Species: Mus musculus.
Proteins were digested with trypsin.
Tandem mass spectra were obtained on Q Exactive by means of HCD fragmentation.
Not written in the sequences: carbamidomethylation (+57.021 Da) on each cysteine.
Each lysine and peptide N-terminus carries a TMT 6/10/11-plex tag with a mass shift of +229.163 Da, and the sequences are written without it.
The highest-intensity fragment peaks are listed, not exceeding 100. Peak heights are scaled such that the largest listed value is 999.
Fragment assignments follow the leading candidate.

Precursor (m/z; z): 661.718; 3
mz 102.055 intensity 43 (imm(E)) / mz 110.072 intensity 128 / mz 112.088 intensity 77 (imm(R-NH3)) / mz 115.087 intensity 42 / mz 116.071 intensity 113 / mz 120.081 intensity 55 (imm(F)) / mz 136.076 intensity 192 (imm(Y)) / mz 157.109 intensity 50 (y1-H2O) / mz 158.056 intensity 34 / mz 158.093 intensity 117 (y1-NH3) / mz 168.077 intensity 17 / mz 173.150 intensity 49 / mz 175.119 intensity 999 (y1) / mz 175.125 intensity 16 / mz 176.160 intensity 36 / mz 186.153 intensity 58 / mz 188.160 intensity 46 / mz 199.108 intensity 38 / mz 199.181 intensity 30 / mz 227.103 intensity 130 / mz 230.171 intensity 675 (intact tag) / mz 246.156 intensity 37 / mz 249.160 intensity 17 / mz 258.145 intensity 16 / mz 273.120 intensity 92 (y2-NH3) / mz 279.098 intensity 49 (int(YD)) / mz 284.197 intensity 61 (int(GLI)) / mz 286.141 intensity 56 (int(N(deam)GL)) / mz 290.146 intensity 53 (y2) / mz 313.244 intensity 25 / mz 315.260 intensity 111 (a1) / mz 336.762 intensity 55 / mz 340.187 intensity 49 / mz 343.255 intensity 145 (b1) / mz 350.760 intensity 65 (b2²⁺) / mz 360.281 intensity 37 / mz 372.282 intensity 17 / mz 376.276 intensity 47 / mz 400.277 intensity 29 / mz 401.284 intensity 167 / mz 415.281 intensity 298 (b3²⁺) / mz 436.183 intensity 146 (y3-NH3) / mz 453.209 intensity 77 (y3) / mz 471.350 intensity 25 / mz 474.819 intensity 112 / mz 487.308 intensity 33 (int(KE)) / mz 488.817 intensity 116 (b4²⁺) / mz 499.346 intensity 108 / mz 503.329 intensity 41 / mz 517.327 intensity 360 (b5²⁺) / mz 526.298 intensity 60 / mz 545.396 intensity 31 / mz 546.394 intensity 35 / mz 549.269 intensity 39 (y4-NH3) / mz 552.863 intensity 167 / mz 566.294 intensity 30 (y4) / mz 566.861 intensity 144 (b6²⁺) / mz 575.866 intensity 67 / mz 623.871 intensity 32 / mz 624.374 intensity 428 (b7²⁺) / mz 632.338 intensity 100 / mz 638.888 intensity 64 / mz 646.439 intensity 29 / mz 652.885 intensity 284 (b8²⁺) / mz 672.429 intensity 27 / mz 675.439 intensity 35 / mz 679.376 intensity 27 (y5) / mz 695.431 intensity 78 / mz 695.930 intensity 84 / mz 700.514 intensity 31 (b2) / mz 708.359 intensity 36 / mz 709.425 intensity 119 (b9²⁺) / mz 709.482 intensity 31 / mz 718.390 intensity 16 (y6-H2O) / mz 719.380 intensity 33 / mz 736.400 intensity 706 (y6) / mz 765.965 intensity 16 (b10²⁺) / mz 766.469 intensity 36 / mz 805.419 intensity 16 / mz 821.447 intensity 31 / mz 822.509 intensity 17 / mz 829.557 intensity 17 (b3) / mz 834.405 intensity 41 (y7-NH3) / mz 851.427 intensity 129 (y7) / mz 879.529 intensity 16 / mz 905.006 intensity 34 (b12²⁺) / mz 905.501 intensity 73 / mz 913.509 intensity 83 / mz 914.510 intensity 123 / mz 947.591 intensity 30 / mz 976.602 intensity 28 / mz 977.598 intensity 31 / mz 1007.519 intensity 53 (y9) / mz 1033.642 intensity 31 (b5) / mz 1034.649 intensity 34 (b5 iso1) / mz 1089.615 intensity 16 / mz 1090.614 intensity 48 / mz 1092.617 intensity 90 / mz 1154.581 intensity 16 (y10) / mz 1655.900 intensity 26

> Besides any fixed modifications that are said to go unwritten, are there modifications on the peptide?
Yep: deamidation on N7.

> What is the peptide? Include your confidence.
LKEFGVN(deam)GLIYDR - 0.99

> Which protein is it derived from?
Glycerophosphocholine phosphodiesterase GPCPD1 (Gpcpd1, Q8C0L9), residues 601 to 613.

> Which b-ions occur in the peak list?
b1, b2, b3, b4, b5, b6, b7, b8, b9, b10 and b12.

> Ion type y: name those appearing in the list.
y1, y2, y3, y4, y5, y6, y7, y9 and y10.

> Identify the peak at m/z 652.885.
The ion b8²⁺ accounts for m/z 652.885: the first 8 residues (LKEFGVNG), charge 2+.